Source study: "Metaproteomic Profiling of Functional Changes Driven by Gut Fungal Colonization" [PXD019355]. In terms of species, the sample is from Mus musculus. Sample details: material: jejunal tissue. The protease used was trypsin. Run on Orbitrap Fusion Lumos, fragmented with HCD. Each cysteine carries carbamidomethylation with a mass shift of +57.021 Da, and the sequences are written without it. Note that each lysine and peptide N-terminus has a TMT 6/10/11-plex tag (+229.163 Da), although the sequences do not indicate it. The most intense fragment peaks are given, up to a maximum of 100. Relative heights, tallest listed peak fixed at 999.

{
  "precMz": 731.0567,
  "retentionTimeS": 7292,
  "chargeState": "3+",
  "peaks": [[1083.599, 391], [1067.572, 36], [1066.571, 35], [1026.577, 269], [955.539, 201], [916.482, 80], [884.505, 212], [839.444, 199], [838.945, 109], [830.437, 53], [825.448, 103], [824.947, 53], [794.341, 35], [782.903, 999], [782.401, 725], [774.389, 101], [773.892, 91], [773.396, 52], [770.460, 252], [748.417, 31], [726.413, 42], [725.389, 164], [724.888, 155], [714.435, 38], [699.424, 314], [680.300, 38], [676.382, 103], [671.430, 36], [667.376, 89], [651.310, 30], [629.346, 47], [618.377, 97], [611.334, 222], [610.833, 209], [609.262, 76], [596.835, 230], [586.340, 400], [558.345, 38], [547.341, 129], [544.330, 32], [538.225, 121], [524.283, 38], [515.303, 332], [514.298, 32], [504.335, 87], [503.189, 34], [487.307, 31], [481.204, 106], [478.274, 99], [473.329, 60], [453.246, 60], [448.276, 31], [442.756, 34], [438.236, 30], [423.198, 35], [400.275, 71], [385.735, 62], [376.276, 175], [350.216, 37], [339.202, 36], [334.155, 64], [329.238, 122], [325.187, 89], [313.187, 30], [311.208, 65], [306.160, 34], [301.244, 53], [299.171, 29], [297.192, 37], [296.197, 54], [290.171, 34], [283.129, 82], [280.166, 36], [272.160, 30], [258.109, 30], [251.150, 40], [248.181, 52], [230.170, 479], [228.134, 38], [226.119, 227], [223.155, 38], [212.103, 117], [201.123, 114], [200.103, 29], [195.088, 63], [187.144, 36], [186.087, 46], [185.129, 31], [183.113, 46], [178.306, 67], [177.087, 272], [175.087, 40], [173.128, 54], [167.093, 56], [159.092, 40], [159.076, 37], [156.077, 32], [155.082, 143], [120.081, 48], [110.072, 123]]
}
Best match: VADALANAAGHLDDLPGALSA - 99%
Mods: only the fixed ones | Theoretical neutral mass: 2190.1484 Da | Mass error: -0.0 ppm | Explained intensity: 73% | Bonds covered: 17 of 20 | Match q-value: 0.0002 | Residues whose order the peaks leave open: P16-A18, S20-A21
What each peak is: 110.072 (imm(H)); 155.082 (PG internal); 159.076 (y2-H2O); 167.093 (GH-CO internal); 173.128 (LS-CO internal); 177.087 (y2); 183.113 (LS-H2O internal); 185.129 (AL internal); 186.087 (AN internal); 195.088 (GH internal); 200.103 (AAG internal); 201.123 (LS internal); 223.155 (HL-CO internal); 226.119 (PGA internal); 230.170 (cleaved tag); 251.150 (HL internal); 258.109 (ADA internal); 272.160 (y3-H2O); 290.171 (y3); 299.171 (LAN internal); 301.244 (a1); 329.238 (b1); 339.202 (LPGA internal); 400.275 (b2); 423.198 (GHLD internal); 481.204 (HLDD internal); 487.307 (a3); 515.303 (b3); 558.345 (a4); 586.340 (b4); 610.833 (b11++); 611.334 (b11++ isotope); 667.376 (b12++); 671.430 (a5); 699.424 (b5); 724.888 (b13++); 725.389 (b13++ isotope); 770.460 (b6); 773.396 (b14-H2O++); 773.892 (b14-NH3++); 774.389 (b14-NH3++ isotope); 782.401 (b14++); 782.903 (b14++ isotope); 830.437 (b15-NH3++); 838.945 (b15++); 839.444 (b15++ isotope); 884.505 (b7); 955.539 (b8); 1026.577 (b9); 1066.571 (b10-NH3); 1067.572 (b10-NH3 isotope); 1083.599 (b10)